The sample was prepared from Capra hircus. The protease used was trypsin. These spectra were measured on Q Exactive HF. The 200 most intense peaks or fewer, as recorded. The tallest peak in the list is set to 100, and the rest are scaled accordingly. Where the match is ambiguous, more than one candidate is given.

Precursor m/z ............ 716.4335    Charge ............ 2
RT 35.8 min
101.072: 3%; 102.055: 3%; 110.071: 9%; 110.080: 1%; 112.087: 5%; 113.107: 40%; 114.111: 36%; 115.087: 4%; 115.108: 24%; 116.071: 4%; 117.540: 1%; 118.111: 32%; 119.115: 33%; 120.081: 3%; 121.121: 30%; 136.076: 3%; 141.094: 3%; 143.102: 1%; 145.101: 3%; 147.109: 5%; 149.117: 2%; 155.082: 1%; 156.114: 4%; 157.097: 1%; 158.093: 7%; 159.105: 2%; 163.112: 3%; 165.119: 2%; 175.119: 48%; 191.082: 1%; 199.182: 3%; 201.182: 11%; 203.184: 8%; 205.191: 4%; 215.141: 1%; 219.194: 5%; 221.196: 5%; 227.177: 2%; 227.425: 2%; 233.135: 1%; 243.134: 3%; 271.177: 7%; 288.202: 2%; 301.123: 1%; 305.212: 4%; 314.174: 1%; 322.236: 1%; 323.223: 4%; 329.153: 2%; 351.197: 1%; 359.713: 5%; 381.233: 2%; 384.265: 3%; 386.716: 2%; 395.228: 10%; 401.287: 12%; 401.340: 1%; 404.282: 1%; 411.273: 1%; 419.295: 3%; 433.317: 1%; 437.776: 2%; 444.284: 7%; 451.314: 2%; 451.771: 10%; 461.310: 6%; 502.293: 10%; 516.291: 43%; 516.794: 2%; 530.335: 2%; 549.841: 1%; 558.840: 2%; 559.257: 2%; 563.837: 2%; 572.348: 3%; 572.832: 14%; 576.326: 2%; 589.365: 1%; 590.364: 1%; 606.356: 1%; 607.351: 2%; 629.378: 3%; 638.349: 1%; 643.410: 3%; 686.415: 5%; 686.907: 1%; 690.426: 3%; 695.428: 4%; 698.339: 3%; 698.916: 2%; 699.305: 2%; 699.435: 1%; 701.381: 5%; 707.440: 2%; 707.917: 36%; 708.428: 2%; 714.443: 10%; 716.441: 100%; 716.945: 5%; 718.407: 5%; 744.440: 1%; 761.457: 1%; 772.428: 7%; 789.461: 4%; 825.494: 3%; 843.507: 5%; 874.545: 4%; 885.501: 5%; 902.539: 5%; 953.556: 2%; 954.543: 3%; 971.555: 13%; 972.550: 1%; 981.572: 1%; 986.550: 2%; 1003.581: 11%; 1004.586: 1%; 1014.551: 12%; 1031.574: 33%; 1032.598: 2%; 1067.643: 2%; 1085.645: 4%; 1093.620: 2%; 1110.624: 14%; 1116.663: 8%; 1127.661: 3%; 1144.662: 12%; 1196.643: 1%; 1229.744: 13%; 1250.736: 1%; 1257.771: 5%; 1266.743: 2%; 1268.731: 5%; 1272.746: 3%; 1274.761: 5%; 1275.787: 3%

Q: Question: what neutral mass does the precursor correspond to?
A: Taking the proton mass 1.00728 off the m/z and then multiplying by 2 gives 1430.852 Da.

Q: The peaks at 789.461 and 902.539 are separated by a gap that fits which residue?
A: The step is 113.078; leucine or isoleucine (L/I) has residue mass 113.084 and matches it.

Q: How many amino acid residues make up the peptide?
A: A total of 9 residues.

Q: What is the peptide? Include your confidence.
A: [iTRAQ8plex]-RQEALELIR [high, 99%]

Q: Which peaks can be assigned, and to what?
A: 101.072 = Q immonium, 102.055 = E immonium, 112.087 = R-NH3 immonium, 113.107 = reporter ion, 114.111 = reporter ion, 115.108 = reporter ion, 118.111 = reporter ion, 119.115 = reporter ion, 121.121 = reporter ion, 158.093 = y1-NH3+, 175.119 = y1+, 199.182 = LI-CO internal, 227.177 = LI internal, 243.134 = LE internal, 271.177 = y2-NH3+, 288.202 = y2+, 305.212 = cleaved tag, 384.265 = y3-NH3+, 386.716 = b4-NH3++, 395.228 = b4++, 401.287 = y3+, 433.317 = a1+, 451.771 = b5++, 461.310 = b1+, 516.291 = b6++, 516.794 = b6++ isotope, 530.335 = y4+, 563.837 = b7-H2O++, 572.348 = b2-NH3+, 572.832 = b7++, 589.365 = b2+, 629.378 = b8++, 643.410 = y5+, 690.426 = a3+, 701.381 = b3-NH3+, 707.440 = parent-H2O++, 707.917 = parent-NH3++, 714.443 = y6+, 718.407 = b3+, 761.457 = a4+, 772.428 = b4-NH3+, 789.461 = b4+, 825.494 = y7-H2O+, 843.507 = y7+, 874.545 = a5+, 885.501 = b5-NH3+, 902.539 = b5+, 953.556 = y8-H2O+, 954.543 = y8-NH3+, 971.555 = y8+, 972.550 = y8+ isotope, 1003.581 = a6+, 1004.586 = a6+ isotope, 1014.551 = b6-NH3+, 1031.574 = b6+, 1116.663 = a7+, 1144.662 = b7+, 1229.744 = a8+, 1257.771 = b8+

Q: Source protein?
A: Complement C3 (C3, A0A452DX18), residues 1043 to 1051; it is shared, with other genes numbering 11.